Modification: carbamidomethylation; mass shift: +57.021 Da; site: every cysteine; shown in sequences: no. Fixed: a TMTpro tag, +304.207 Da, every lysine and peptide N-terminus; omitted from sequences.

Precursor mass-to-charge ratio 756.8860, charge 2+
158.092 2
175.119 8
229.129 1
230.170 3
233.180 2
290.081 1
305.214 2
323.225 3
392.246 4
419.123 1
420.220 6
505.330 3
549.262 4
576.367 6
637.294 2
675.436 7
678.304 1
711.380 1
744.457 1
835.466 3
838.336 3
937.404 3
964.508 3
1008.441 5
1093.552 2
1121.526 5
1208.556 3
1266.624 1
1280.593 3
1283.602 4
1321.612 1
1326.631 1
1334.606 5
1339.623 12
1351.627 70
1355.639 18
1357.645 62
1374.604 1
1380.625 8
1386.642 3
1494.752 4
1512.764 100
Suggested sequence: SLAVCEESSAR
Confidence: almost certain, 99%
PTMs: only the fixed ones
Formula: C55[13C]7H106N16[15N]2O23S
Theoretical neutral mass: 1511.7574 Da
Mass error: -0.0 ppm
Explained intensity: 45%
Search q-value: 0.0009
Peak annotations: precursor at 1512.76, y1 at 175.12, b4 at 675.44, b3 at 576.37, y4 at 420.22, y9 at 1008.44, y10 at 1121.53, y5 at 549.26, b1 at 392.25, y7 at 838.34, y8 at 937.40, b2 at 505.33, b6 at 964.51, b5 at 835.47, b7 at 1093.55, tag ion at 305.21, y1-17 at 158.09, y6 at 678.30, y2-17 at 229.13

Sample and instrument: The sample was taken from Rattus norvegicus. Protease: trypsin. Run on Q Exactive HF.